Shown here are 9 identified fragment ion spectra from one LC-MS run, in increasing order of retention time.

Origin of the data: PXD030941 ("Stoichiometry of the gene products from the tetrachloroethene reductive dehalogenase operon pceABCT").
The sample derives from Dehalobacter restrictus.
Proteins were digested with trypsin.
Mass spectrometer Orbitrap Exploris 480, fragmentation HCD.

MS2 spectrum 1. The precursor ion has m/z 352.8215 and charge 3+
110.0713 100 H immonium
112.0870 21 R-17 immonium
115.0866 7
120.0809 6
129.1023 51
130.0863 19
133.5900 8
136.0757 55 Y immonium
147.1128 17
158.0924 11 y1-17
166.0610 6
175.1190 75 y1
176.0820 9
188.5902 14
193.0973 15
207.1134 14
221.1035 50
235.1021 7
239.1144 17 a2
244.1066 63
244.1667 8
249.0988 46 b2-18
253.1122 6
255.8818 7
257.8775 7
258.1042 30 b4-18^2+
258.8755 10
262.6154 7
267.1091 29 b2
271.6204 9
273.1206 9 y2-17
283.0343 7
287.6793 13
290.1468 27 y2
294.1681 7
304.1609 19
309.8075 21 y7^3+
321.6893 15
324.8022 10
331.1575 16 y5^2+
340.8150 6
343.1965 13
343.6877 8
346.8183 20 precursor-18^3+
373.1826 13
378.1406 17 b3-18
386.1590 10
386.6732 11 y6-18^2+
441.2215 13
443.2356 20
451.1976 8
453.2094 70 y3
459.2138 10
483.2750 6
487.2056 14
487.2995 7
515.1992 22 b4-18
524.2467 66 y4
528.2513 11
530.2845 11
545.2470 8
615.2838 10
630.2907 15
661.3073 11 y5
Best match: EHEHAYDR
Probability: 99%

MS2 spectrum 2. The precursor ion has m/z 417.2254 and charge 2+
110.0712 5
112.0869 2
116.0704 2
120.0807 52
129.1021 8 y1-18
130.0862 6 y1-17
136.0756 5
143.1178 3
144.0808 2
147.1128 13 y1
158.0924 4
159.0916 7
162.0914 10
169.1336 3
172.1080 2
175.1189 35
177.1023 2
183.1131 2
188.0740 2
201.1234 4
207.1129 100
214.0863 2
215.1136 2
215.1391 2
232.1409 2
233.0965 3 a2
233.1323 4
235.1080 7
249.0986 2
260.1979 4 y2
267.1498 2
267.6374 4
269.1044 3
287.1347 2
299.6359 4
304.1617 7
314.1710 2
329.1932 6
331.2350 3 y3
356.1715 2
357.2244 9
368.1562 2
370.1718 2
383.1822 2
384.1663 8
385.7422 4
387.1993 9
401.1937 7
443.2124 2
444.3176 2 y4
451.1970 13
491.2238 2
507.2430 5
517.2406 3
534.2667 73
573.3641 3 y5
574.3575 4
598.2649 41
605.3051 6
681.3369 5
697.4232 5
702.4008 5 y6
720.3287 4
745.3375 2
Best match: MEEIALK
Probability: 90%

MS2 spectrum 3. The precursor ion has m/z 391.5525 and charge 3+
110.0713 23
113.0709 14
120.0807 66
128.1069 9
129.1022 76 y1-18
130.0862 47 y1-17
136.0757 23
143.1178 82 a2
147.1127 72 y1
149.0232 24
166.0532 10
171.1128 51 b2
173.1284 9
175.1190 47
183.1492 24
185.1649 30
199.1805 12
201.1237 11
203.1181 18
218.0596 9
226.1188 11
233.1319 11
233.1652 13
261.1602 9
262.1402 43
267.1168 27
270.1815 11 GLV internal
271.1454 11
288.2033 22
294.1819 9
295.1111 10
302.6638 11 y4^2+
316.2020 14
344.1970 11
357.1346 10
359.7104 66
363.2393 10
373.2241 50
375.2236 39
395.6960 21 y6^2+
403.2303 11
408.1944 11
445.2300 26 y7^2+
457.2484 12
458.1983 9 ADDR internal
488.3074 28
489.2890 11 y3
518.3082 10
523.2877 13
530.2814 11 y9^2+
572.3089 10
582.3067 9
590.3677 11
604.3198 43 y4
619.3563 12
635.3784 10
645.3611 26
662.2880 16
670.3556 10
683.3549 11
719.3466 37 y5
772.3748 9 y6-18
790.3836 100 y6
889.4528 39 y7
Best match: LGLVADDRWK
Probability: 99%

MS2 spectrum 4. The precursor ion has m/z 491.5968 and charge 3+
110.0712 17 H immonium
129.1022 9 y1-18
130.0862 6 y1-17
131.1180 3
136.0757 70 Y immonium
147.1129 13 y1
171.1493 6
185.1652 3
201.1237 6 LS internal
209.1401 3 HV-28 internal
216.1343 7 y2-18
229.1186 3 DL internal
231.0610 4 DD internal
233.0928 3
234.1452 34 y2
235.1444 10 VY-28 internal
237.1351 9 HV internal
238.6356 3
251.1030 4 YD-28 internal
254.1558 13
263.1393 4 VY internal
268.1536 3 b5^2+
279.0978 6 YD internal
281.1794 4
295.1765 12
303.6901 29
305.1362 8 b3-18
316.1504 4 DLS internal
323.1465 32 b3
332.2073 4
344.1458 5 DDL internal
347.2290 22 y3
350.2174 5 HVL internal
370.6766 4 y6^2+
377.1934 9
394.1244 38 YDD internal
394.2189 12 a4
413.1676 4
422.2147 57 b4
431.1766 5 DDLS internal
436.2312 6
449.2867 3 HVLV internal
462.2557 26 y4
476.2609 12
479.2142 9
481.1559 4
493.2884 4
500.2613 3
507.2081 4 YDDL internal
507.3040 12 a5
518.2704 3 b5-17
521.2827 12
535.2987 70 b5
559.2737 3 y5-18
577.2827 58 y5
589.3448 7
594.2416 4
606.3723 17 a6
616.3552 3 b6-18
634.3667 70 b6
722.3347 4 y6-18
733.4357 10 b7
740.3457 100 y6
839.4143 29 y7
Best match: GQHVLVVYDDLSK
Probability: 99%

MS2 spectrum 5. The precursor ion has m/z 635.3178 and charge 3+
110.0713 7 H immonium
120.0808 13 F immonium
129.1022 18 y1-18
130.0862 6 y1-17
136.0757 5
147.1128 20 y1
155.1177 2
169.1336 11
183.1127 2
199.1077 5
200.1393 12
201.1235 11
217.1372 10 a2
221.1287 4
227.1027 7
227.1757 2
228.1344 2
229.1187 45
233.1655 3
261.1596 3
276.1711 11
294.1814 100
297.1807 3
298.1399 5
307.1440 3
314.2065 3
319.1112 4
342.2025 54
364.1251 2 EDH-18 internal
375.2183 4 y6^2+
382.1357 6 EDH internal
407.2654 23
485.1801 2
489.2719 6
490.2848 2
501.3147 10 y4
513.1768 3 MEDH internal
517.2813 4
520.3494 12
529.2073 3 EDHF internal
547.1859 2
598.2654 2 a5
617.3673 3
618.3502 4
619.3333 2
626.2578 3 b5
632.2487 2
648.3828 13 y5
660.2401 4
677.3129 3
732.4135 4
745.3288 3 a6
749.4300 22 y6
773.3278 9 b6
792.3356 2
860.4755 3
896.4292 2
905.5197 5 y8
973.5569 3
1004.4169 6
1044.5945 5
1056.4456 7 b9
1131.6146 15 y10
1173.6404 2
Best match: LMEDHFPEGVTFTRPK
Probability: 99%

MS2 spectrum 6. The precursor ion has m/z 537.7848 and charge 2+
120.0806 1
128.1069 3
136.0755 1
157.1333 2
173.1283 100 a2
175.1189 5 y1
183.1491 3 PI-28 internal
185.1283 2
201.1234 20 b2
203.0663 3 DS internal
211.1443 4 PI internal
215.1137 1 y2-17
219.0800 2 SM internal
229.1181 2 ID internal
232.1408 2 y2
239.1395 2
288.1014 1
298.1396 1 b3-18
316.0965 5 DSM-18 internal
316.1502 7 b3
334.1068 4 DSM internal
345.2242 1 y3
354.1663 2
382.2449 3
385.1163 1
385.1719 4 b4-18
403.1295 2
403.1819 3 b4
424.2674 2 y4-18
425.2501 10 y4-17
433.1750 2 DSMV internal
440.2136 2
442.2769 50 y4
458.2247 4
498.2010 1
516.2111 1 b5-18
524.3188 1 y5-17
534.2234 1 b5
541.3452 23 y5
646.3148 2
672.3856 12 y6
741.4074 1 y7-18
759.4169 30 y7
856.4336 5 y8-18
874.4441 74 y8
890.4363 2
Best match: SIDSMVPIGR
Probability: 99%

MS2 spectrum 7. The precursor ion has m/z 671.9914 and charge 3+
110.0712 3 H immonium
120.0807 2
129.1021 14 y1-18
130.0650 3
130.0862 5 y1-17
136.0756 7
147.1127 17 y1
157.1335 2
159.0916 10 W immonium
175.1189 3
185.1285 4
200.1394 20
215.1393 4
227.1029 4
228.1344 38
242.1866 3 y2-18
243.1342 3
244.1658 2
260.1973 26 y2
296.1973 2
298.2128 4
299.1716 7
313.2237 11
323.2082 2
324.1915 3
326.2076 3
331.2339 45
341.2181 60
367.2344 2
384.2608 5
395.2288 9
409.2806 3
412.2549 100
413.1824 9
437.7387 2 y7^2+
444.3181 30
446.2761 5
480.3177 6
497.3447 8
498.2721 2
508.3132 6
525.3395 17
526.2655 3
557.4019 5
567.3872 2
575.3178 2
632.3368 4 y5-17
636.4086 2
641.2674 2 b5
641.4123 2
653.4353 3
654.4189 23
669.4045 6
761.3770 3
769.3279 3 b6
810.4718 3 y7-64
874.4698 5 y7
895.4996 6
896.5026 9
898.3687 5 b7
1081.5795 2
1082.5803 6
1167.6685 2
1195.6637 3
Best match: HTDTWQEIEPQIM[+15.9949]EIK
Probability: 90%
Probable second peptide in the scan: RGIGTAIPEWIK (2+, m/z 670.89): 446.28 is y3, 575.32 is y4, 669.40 is b7, 895.50 is b9, 1081.58 is b10

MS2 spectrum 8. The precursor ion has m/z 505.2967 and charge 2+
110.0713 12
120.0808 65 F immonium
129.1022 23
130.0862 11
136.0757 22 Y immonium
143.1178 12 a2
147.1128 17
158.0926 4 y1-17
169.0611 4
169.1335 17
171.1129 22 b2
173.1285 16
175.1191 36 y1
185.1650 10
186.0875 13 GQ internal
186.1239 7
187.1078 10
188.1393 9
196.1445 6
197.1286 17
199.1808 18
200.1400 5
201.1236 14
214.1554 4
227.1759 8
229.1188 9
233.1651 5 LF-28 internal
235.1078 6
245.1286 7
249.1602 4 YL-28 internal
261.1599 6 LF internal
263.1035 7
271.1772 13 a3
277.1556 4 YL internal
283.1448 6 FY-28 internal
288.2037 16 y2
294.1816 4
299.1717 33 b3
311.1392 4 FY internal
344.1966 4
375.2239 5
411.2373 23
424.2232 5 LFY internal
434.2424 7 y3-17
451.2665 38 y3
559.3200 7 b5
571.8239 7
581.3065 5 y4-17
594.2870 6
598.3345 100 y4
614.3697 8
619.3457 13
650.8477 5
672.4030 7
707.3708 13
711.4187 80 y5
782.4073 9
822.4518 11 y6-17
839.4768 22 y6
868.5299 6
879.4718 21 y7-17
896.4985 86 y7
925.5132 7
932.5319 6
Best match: LGQLFYLR
Probability: 99%

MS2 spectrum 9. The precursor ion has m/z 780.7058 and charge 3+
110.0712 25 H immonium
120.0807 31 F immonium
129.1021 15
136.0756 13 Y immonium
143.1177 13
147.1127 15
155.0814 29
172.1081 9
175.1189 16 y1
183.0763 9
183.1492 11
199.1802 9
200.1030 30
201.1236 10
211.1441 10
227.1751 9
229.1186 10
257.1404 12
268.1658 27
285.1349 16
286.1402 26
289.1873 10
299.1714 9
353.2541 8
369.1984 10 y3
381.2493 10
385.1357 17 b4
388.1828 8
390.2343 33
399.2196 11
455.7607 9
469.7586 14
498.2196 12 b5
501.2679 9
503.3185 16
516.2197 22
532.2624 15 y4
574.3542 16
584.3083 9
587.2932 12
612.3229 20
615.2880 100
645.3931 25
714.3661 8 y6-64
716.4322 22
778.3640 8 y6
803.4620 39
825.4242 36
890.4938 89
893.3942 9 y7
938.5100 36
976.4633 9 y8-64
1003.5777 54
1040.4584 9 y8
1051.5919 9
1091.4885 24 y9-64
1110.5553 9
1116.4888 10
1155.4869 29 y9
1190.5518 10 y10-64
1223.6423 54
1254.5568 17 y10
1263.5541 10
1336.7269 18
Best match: DDPGLIFTNLVDFDM[+15.9949]VYGHR
Probability: 99%